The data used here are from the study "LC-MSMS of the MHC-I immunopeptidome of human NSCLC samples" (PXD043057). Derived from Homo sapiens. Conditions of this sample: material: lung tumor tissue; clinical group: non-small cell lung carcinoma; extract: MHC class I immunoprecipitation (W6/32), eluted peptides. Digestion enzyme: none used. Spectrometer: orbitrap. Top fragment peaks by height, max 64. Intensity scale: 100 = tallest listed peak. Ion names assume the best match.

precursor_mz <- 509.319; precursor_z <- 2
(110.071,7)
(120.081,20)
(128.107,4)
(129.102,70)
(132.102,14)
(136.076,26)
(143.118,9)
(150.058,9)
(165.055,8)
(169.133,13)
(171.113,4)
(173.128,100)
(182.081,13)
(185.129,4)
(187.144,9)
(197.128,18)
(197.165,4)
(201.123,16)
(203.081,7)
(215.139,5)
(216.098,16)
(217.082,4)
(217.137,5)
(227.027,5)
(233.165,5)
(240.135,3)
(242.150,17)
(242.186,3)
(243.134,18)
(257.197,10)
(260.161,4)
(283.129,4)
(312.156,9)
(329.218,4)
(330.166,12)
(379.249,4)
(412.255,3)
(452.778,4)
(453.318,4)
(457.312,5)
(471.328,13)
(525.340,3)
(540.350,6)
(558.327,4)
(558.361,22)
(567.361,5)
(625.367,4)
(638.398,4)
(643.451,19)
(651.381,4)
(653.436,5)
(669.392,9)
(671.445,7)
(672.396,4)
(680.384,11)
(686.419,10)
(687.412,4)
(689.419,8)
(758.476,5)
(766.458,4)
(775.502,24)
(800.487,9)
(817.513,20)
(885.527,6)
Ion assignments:
132.102  y1
260.161  y2
689.419  y6
817.513  y7
201.123  b2
329.218  b3
457.312  b4
558.361  b5
671.445  b6
758.476  b7
242.150  y2-18
243.134  y2-17
330.166  y3-17
672.396  y6-17
800.487  y7-17
540.350  b5-18
653.436  b6-18
173.128  a2
643.451  a6
471.328  internal-LKKT
Top hit: SLKKTISQI
P(correct): 99%
Molecular formula: C45H84N12O14
Intensity explained: 44%
Backbone bonds with an ion: 7 of 8
Source protein: La-related protein 7 (LARP7, Q4G0J3)
Position in protein: 401-409
Species: Homo sapiens
Observed mass: 1016.623 Da